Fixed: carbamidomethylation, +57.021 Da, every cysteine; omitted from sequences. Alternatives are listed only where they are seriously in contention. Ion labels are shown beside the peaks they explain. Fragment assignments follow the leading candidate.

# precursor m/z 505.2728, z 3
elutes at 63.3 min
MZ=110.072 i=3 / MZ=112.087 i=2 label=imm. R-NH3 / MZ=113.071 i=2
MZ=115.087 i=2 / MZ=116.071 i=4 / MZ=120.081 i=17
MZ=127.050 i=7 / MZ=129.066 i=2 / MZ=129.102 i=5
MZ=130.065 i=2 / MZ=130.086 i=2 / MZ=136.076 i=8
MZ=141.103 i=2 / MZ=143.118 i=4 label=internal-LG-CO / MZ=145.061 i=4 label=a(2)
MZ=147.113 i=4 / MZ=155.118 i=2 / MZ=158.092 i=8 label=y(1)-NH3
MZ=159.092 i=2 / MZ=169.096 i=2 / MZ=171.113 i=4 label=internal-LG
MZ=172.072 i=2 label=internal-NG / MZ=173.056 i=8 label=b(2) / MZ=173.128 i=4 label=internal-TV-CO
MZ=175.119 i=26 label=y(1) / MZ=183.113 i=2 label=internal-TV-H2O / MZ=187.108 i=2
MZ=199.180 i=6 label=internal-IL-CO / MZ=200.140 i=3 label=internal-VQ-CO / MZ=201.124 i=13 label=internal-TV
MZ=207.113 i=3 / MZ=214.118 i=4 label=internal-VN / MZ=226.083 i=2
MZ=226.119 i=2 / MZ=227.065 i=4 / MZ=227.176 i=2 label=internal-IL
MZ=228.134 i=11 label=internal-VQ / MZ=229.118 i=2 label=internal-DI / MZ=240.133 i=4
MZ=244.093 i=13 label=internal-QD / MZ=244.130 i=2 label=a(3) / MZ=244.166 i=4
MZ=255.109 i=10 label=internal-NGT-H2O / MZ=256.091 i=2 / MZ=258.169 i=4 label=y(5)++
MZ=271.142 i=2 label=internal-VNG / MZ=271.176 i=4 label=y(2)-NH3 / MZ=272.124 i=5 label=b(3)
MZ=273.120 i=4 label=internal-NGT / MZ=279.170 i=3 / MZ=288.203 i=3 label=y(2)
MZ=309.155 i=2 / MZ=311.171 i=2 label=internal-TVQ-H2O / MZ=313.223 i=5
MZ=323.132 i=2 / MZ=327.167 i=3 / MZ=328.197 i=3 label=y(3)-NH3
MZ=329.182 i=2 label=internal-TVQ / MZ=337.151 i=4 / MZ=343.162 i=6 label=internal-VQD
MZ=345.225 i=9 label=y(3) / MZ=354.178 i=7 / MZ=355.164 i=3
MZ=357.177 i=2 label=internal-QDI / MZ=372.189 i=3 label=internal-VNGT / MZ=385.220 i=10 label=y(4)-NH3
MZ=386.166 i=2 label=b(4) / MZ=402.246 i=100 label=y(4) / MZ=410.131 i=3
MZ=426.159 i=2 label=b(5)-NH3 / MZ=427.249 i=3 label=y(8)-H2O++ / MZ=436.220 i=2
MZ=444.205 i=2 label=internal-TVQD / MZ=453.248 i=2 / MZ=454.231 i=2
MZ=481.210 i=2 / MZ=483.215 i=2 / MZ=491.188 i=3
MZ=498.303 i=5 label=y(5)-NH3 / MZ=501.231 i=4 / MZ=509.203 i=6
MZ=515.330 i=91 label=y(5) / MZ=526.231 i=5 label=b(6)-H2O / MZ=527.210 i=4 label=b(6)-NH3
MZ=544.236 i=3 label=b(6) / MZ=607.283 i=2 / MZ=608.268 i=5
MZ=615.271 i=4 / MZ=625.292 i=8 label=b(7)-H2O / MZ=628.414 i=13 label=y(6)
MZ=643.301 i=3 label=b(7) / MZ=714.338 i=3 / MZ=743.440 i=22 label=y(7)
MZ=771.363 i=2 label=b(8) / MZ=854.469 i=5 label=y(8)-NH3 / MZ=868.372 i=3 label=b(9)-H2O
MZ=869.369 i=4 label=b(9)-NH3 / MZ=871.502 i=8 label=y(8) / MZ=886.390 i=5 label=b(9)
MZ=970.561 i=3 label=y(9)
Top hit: GDVNGTVQDILGGIR
Confidence in the match: 99%
Modifications: none
Formula: C63H108N20O23
Theoretical neutral mass: 1512.7896 Da
Mass error: +4.6 ppm
Explained intensity: 76%
Bond coverage: 12 of 14
Stretches of unproven order: G1-D2, G5-T6

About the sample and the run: Cleavage enzyme: trypsin. The fragmentation method was HCD.